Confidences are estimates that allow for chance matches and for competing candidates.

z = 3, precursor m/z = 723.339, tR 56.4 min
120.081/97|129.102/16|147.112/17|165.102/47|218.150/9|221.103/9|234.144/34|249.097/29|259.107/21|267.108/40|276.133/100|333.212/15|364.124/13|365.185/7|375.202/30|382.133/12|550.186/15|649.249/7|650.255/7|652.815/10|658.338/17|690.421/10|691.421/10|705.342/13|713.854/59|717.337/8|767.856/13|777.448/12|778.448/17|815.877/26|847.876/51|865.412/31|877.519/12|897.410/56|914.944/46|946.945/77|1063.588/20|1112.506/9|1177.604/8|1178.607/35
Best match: FQVVC[+57.0215]TEGRPDNTGLEM[+15.9949]AK
Estimated probability: 0.99
Next best: nothing close
Modified residues: carbamidomethylation on C5 and oxidation on M17 | Formula: C90H146N26O32S2 | Theoretical neutral mass: 2167.0038 Da | Explained intensity: 58% | Cleavages seen: 9 of 18
Explained peaks:
m/z 120.081: F immonium
m/z 129.102: y1-H2O
m/z 147.112: y1
m/z 218.150: y2
m/z 259.107: b2-NH3
m/z 276.133: b2
m/z 365.185: y3
m/z 375.202: b3
m/z 652.815: y12 2+
m/z 717.337: y13 2+
m/z 767.856: y14 2+
m/z 815.877: y15-CH4SO 2+
m/z 847.876: y15 2+
m/z 865.412: y16-CH4SO 2+
m/z 897.410: y16 2+
m/z 914.944: y17-CH4SO 2+
m/z 946.945: y17 2+
Likely co-fragmented peptide: EHDGEVSPFLVSK, charge 2, m/z 722.36; its peaks: y2 234.144, b2 267.108, y3 333.212, b3 382.133, y6 690.421, y7 777.448, y11 1177.604

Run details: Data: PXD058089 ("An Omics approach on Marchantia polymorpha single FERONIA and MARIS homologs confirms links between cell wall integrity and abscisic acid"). The sample comes from Marchantia polymorpha. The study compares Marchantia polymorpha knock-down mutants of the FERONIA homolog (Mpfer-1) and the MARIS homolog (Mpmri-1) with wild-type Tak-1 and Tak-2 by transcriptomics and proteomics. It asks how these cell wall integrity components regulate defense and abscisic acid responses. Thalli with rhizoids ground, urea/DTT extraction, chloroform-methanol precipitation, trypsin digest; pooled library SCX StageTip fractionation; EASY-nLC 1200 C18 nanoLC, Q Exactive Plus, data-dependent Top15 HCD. The sample: run type: fraction series; material: thallus with rhizoids; pooled conditions: Tak-1, Tak-2, Mpfer-1, Mpmri-1; extract: strong cation exchange fractionation; fraction: SCX fraction 7. Digestion protease: trypsin. Instrument and fragmentation method: Q Exactive Plus, HCD.